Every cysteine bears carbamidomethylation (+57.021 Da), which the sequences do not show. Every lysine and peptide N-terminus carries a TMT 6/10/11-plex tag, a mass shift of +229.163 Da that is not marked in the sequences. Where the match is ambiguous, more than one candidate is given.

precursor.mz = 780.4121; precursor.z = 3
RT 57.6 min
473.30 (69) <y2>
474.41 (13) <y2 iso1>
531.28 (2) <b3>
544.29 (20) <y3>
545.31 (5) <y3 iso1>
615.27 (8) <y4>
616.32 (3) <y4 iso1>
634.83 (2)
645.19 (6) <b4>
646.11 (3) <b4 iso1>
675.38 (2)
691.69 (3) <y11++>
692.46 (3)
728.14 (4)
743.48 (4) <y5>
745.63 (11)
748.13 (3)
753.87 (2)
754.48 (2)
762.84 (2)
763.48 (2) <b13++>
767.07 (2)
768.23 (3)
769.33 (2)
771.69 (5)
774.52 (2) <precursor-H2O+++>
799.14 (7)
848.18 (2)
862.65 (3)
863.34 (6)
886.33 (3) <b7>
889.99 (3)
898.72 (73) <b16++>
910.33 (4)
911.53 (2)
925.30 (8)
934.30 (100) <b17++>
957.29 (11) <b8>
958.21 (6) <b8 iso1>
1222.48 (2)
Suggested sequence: ATENPGSAPEVQDAQAAPK [99%]
Mods: only the fixed ones | Error: -1.1 ppm | Matched intensity: 81% | Observed mass: 2338.214 Da | Stretches of unproven order: A1-E3, P5-S7, P9-D13, P18-K19

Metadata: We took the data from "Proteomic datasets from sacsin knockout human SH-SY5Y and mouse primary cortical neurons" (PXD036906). The sample originates from Mus musculus. The digestion used trypsin. Note that fragmentation was by CID. Expect fragment mass errors of up to 0.5 m/z.